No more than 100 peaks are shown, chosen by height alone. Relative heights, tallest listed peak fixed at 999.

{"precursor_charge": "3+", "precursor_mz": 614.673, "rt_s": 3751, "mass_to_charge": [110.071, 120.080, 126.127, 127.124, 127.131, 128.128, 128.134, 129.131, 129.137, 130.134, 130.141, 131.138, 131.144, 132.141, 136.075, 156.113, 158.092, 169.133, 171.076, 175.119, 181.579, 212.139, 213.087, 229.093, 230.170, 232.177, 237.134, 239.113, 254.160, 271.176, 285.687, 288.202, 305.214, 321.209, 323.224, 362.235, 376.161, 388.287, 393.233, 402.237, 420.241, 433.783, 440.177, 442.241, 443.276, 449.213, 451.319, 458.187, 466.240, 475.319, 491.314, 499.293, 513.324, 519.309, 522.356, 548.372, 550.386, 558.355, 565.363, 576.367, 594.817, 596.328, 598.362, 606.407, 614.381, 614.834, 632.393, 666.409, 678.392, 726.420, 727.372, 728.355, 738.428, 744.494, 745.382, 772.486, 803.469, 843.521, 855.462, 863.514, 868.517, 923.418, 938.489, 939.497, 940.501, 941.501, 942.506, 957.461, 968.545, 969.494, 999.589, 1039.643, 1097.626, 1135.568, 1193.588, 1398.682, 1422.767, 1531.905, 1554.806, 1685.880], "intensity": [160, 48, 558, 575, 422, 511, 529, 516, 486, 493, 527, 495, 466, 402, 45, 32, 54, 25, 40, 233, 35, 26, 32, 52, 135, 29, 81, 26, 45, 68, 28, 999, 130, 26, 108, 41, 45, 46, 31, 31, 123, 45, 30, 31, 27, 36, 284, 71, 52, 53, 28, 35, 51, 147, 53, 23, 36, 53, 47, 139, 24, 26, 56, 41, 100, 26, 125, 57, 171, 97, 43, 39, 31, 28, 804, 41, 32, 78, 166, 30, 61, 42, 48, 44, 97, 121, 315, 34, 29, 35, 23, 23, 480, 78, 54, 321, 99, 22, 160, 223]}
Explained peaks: 126.127 reporter ion, 127.124 reporter ion, 127.131 reporter ion, 128.128 reporter ion, 128.134 reporter ion, 129.131 reporter ion, 129.137 reporter ion, 130.134 reporter ion, 130.141 reporter ion, 131.138 reporter ion, 131.144 reporter ion, 132.141 reporter ion, 158.092 y1-NH3, 175.119 y1, 213.087 internal-PD, 254.160 internal-PR, 271.176 y2-NH3, 288.202 y2, 305.214 intact tag, 420.241 b1, 443.276 b5++, 458.187 internal-PGTSD, 466.240 internal-PRPD, 491.314 a2, 519.309 b2, 632.393 b3, 727.372 y7-H2O, 728.355 y7-NH3, 745.382 y7, 868.517 b5-NH3, 957.461 y9, 1097.626 b7, 1193.588 y11-NH3, 1422.767 y13, 1554.806 b12
Best match: [TMTpro]-DVIPRPDPGTSDLR - 0.99
Monoisotopic mass: 1840.9968 Da; Matched intensity: 69%; Bonds covered: 7 of 13; Protein match: E3 ubiquitin-protein ligase BRE1B (Rnf40, Q3U319); Position in protein: 134-147; Taxon: Mus musculus; Observed mass: 1840.997 Da; Order not shown by the fragments: P4-R5, P6-D7, P8-D12

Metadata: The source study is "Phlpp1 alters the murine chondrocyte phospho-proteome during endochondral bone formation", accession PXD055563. The specimen is from Mus musculus. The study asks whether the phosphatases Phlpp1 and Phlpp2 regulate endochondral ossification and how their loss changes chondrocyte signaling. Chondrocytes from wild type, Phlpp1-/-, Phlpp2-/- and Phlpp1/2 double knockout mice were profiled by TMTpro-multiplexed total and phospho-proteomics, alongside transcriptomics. Conditions of this sample: material: chondrocytes; extract: total protein (unenriched); fraction: 09. The proteins had been digested by trypsin. Spectra from Orbitrap Fusion Lumos.